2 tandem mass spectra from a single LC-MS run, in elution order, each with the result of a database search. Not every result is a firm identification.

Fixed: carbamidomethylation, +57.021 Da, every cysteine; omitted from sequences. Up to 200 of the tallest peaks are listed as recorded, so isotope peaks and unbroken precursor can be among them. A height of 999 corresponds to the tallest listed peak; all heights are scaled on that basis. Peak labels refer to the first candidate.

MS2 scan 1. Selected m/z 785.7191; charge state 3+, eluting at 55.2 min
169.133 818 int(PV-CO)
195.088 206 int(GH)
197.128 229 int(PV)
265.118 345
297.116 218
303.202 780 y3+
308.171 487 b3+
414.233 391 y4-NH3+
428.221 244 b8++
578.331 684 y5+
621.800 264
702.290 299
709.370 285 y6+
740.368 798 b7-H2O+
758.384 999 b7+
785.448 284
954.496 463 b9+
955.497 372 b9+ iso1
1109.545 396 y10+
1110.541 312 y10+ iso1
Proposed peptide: LGHYSLSPVYESGQQMFQGVK
Confidence in the match: 0.90
Also possible: n/a

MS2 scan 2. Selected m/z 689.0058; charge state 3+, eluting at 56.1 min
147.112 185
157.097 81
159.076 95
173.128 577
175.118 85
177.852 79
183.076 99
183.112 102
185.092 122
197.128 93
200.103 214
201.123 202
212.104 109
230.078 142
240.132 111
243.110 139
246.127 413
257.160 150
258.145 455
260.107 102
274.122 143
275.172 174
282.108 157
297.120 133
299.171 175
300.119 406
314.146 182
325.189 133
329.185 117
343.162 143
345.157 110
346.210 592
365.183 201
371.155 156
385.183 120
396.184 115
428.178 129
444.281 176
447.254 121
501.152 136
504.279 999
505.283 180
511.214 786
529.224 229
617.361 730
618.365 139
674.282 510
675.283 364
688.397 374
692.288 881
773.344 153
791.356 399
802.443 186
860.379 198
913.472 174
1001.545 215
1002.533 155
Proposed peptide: no peptide assigned

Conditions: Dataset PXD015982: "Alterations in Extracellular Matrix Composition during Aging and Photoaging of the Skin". The sample was obtained from Homo sapiens. Experimental condition: material: skin, forearm (sun-exposed). Enzyme used for proteolysis: trypsin. The measurements were made on LTQ Orbitrap Velos.